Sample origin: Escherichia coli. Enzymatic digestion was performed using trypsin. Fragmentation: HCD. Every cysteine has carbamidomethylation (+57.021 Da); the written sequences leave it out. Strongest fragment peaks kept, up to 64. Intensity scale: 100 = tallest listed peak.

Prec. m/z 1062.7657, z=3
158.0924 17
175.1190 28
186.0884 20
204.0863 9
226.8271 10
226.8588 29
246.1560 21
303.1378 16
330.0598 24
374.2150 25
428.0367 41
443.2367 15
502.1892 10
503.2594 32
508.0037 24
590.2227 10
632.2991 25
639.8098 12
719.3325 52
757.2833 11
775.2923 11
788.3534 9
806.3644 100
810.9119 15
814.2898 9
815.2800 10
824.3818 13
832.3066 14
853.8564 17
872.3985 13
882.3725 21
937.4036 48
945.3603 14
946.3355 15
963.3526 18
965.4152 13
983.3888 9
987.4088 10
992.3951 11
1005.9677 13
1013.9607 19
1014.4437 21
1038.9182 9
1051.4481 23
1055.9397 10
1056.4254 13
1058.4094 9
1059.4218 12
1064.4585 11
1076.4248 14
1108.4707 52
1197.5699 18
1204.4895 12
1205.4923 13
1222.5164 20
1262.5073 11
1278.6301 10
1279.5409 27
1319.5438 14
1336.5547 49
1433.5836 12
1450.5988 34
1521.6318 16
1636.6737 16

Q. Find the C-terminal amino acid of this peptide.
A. R (arginine).

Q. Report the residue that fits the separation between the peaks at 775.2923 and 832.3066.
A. gap=57.0143; residue=glycine (G); residue mass=57.0215

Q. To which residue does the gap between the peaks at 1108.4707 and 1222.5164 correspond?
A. The two peaks differ by 114.0457; this matches asparagine (N), residue mass 114.0429.

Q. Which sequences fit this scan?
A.
#1 NASNDGSEGMLGAGTGMDANGGNGNMSSEEQAR, confident

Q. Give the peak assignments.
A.
158.0924: a2
175.1190: y1
186.0884: b2
246.1560: y2
374.2150: y3
502.1892: b5
503.2594: y4
632.2991: y5
719.3325: y6
775.2923: b8
788.3534: y7-H2O
806.3644: y7
814.2898: b9-H2O
815.2800: b9-NH3
832.3066: b9
937.4036: y8
963.3526: b10
983.3888: y20-NH3++
1051.4481: y9
1055.9397: y22++
1076.4248: b11
1108.4707: y10
1204.4895: b13
1205.4923: y11-NH3
1222.5164: y11
1262.5073: y12-NH3
1279.5409: y12
1336.5547: y13
1433.5836: y14-NH3
1450.5988: y14
1521.6318: y15
1636.6737: y16

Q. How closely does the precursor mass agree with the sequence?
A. We calculate m/z 1062.7633, so the error is +2.3 ppm.